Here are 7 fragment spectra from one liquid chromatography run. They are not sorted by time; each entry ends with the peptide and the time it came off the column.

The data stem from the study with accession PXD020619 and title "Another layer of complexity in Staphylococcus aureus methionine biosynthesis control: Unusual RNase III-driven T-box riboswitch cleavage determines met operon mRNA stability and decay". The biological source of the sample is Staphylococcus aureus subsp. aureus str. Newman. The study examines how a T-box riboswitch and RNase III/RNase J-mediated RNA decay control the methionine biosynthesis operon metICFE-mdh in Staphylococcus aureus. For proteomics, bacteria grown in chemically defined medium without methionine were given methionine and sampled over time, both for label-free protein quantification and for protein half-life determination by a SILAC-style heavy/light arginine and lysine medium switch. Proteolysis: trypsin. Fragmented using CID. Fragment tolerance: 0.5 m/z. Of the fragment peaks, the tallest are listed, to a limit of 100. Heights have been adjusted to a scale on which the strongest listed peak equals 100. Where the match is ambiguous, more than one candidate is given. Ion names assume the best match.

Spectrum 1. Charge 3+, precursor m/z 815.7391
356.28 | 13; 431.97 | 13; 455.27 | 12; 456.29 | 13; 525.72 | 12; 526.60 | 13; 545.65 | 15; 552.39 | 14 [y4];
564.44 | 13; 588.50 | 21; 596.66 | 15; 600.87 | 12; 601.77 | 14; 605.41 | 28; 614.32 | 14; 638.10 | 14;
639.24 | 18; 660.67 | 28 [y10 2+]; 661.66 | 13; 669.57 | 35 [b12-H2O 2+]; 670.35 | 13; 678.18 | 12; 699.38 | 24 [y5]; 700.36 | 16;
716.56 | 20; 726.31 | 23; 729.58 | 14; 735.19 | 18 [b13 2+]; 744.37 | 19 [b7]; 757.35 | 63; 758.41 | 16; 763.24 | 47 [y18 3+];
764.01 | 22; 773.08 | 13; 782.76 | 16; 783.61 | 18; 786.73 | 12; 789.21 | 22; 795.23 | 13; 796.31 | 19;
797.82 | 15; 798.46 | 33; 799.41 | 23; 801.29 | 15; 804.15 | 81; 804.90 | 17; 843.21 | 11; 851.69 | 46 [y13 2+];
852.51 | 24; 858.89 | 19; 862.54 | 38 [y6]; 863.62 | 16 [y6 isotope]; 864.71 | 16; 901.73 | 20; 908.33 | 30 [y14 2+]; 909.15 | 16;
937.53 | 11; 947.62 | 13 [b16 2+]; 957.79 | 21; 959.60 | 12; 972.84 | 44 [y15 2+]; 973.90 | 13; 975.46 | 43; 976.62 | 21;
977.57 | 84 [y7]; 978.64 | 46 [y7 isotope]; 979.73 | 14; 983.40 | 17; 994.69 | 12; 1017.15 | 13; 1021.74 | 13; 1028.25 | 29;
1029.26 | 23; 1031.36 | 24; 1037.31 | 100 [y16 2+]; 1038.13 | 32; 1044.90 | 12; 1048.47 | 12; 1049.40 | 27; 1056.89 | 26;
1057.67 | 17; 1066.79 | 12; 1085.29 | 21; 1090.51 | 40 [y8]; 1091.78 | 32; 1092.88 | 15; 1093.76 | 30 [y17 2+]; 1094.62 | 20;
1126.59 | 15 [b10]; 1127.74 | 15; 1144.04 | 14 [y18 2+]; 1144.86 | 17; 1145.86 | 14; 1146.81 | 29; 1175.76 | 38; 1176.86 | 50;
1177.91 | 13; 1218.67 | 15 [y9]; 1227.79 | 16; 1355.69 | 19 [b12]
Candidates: {"GTTLEEIHNMTQIDYFFLHK(+8.01)": 0.99}
tR = 128.5 min

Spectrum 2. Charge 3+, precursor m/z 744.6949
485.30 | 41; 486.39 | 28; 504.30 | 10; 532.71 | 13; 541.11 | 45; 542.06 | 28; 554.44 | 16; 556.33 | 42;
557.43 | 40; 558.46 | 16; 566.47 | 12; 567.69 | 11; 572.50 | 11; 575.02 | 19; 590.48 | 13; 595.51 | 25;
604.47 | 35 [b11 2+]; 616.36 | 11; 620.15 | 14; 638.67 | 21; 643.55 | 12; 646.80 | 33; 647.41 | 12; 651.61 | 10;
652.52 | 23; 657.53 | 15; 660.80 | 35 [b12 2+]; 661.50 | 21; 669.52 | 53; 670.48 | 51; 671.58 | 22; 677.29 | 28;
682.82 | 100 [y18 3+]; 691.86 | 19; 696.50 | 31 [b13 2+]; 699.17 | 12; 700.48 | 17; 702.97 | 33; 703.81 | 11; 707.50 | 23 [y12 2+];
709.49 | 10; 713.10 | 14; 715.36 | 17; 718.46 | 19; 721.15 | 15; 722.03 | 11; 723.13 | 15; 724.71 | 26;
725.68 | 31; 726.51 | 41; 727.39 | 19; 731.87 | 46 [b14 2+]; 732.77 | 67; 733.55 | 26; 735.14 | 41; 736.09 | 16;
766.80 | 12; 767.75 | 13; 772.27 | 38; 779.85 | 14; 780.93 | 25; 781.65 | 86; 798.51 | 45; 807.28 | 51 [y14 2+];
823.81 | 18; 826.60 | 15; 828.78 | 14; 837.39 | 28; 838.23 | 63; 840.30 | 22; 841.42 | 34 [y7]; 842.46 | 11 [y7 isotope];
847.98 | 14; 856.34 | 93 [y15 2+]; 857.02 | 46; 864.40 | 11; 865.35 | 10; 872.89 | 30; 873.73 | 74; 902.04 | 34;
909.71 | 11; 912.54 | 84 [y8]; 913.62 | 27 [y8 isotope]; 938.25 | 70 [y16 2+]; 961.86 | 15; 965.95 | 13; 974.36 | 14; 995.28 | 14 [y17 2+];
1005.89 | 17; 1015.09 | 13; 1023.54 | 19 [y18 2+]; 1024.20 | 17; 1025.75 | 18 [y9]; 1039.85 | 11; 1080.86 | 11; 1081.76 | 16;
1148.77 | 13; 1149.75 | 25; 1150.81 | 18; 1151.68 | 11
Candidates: {"ADGNYVQAHNHIAALNEQMK(+8.01)": 0.99}
tR = 60.0 min

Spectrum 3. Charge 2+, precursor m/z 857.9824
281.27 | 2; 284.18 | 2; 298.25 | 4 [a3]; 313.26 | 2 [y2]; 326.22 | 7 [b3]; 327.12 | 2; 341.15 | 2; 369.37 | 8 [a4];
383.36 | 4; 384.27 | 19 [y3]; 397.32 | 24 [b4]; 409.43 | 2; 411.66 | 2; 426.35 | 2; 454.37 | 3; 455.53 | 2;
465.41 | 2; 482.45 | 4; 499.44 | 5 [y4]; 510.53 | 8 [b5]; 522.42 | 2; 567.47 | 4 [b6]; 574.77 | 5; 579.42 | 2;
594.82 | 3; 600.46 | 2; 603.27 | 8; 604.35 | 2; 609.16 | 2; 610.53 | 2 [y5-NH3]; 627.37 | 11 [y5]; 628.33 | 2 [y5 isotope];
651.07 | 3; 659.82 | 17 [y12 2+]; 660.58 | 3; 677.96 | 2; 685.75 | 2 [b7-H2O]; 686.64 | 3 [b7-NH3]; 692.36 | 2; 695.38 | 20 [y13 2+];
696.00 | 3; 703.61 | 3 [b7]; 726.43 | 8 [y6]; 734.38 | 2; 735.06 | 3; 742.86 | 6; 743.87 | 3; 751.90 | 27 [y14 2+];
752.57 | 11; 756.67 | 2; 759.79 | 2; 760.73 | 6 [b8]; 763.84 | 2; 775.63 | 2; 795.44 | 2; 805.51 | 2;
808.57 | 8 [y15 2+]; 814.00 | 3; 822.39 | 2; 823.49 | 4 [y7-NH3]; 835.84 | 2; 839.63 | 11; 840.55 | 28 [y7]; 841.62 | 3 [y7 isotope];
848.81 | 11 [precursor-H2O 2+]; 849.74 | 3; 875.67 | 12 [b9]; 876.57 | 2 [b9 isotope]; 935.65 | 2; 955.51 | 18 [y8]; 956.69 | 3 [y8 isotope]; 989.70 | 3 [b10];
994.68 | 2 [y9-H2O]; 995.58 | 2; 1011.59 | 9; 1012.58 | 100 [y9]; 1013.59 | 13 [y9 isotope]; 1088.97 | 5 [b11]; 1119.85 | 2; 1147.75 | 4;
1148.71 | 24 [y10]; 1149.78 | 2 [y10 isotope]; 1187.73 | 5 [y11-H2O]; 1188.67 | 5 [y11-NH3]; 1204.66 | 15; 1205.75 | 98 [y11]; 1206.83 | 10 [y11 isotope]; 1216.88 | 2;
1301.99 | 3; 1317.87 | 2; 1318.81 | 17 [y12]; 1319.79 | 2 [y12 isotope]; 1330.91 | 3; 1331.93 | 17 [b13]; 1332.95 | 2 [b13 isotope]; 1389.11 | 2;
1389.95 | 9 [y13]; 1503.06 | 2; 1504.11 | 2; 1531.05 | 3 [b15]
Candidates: {"VILAIGK(+8.01)GDNVQDAQR(+10.01)": 0.99}
tR = 60.0 min

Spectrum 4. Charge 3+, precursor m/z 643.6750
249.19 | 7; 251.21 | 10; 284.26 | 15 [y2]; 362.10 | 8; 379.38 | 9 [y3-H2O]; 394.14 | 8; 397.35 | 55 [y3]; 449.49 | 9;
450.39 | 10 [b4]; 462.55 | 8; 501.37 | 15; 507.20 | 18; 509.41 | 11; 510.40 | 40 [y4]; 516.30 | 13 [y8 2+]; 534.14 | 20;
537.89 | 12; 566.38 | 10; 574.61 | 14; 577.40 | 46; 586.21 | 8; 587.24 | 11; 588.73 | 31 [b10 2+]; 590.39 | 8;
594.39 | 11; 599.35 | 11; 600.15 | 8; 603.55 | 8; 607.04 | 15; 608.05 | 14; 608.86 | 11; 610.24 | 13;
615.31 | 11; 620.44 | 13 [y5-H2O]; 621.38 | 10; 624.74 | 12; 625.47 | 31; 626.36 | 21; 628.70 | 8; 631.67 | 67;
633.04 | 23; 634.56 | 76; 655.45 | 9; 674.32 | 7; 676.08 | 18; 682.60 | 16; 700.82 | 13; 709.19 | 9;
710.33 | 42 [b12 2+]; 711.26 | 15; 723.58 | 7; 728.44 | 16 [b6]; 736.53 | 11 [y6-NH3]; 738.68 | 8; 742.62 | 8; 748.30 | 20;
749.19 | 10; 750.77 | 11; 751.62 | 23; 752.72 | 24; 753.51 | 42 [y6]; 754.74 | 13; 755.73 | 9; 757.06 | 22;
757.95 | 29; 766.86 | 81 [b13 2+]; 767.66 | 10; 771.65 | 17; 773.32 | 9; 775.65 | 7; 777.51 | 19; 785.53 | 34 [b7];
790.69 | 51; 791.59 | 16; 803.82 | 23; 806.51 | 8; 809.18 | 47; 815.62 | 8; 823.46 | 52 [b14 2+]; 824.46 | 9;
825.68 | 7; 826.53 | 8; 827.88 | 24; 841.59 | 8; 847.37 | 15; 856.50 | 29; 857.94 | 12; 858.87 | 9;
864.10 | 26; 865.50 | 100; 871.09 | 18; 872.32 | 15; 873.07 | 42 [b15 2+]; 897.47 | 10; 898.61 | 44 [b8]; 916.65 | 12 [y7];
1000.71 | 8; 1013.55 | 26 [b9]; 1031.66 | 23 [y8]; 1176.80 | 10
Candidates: {"K(+8.01)ALEDYGIDYDQIIVR(+10.01)": 0.99}
tR = 104.9 min

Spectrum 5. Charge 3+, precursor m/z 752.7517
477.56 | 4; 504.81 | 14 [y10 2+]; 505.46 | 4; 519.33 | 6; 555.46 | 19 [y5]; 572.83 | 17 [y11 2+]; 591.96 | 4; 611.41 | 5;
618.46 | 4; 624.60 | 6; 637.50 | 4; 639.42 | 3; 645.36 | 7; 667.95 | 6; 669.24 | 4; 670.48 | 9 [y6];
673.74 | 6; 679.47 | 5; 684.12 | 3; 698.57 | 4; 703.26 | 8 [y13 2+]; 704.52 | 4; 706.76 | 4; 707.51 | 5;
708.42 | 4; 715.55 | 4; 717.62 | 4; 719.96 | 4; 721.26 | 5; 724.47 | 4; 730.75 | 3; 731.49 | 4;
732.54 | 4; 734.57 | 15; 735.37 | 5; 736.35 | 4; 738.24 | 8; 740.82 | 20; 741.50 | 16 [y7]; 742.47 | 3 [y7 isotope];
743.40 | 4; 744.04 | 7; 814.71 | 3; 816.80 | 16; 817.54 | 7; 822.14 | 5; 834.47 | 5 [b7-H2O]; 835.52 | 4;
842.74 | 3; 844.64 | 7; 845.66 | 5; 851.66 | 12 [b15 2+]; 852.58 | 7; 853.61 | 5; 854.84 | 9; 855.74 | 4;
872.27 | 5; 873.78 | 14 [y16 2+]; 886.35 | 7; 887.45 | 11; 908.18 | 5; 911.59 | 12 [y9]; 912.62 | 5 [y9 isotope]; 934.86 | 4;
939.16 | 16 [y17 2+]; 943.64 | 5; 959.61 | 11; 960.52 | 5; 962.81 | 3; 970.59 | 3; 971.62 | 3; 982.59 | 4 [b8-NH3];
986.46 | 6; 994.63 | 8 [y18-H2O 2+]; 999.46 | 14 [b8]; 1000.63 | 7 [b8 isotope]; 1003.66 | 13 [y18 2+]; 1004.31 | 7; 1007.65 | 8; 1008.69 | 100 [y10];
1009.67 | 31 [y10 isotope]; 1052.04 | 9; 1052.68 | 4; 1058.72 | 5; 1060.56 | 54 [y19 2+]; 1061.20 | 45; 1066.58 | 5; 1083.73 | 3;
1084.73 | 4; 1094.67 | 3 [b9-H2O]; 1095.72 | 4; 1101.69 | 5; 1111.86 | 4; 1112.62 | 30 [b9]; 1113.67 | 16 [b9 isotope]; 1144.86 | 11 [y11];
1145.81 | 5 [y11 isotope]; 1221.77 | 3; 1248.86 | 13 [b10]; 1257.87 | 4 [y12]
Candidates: {"K(+8.01)NEMINNFIK(+8.01)PGLADLAVSR(+10.01)": 0.99}
tR = 102.4 min

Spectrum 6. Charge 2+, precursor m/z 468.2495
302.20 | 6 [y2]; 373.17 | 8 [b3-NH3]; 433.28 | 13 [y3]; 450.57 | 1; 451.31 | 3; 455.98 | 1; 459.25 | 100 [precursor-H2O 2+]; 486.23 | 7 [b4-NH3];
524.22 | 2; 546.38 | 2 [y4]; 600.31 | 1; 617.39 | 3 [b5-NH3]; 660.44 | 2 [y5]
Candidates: {"QFNLMFK(+8.01)": 0.99}
tR = 88.6 min

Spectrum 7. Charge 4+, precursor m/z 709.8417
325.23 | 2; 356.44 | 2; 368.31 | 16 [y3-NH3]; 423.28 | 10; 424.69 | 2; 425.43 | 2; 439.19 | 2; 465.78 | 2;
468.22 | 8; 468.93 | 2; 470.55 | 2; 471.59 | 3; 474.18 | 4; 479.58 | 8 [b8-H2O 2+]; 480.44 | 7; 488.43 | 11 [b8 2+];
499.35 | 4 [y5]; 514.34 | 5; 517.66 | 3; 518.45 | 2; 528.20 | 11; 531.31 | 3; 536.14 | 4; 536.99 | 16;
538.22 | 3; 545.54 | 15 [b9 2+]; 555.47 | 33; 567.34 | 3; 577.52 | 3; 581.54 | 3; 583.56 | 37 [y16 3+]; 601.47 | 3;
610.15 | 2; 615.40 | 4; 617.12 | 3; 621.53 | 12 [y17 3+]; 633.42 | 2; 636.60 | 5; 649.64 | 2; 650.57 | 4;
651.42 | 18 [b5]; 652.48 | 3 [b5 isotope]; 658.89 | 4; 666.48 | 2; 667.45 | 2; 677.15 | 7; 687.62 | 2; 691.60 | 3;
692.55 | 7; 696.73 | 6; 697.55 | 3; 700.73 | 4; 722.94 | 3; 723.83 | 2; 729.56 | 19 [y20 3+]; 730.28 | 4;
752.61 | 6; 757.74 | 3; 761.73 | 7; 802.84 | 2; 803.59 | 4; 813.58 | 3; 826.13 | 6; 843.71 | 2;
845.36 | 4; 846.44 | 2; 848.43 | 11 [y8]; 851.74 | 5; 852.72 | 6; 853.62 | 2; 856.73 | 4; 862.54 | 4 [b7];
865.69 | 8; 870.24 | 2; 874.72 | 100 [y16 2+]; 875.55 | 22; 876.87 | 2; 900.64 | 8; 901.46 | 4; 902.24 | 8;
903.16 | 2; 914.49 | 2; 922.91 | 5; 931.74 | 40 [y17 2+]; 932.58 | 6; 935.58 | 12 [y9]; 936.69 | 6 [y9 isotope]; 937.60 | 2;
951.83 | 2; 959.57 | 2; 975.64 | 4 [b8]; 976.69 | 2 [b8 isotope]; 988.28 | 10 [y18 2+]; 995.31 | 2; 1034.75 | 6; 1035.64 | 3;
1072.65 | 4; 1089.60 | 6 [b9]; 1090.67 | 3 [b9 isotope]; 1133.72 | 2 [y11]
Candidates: {"HFK(+8.01)DDPNINPEEC(+57.02)VVVSPDHGGVTR(+10.01)": 0.99}
tR = 66.3 min